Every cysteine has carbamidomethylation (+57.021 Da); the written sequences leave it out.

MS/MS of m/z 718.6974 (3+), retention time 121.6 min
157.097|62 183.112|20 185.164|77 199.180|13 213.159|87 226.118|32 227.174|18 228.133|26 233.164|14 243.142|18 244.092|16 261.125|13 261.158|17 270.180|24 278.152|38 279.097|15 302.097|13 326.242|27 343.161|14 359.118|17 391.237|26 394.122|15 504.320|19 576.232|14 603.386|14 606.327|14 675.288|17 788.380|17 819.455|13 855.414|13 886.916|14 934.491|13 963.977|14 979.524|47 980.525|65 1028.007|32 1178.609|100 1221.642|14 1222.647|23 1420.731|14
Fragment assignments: b2 at 157.10, b3 at 228.13, internal GAD at 244.09, y2-NH3 at 261.13, y2 at 278.15, internal ADD at 302.10, internal VLL at 326.24, b4 at 343.16, internal GADD at 359.12, y3 at 391.24, internal DDY at 394.12, y4 at 504.32, internal PFDSE at 576.23, y5 at 603.39, y7 at 819.46, y8 at 934.49, y16(2+) at 963.98, y18(2+) at 1028.01, y10 at 1178.61
Hits:
#1 VGADDYLNKPFDSEVLLMK, probability 0.99
Modifications: none; Calculated monoisotopic mass: 2153.0715 Da; Share of listed intensity explained: 46%; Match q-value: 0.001; Observed mass: 2153.070 Da

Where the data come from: Peptides were generated by digestion with trypsin. Instrument for these spectra: Q Exactive.